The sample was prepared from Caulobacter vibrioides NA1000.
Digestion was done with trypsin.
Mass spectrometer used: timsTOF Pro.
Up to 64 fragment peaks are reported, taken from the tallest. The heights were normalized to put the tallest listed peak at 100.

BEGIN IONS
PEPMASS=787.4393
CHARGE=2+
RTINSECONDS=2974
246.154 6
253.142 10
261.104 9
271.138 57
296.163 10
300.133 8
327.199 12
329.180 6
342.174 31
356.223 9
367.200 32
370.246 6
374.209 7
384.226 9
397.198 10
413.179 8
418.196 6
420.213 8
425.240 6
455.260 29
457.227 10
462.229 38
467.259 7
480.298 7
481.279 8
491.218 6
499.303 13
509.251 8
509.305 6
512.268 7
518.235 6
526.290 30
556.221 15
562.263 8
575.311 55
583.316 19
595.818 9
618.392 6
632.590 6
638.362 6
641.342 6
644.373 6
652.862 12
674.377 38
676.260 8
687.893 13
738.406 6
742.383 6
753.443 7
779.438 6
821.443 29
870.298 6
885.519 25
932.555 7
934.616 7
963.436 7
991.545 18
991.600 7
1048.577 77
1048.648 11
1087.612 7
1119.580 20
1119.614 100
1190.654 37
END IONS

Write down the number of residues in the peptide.
16 residues.

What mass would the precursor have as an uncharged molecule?
In daltons, 1572.864, from (m/z − 1.00728) × 2.

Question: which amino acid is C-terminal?
It is arginine (R).

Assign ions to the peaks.
271.138 (b3); 327.199 (int. ALAA); 367.200 (b4-NH3); 384.226 (b4); 455.260 (b5); 462.229 (y4); 526.290 (b6); 575.311 (y5); 583.316 (b7); 595.818 (y12^2); 674.377 (y6); 687.893 (y14^2); 821.443 (y7); 991.545 (y9); 1048.577 (y10); 1119.614 (y11); 1190.654 (y12)

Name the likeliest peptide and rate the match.
AQALAAGGLFVLGTER
Match confidence: 99%
Could also be: n/a

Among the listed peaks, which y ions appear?
y4, y5, y6, y7, y9, y10, y11, y12 and y14.

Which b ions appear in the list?
b3, b4, b5, b6 and b7.

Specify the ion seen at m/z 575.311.
m/z 575.311 is due to y5, that is, the last 5 residues (LGTER), charge 1+.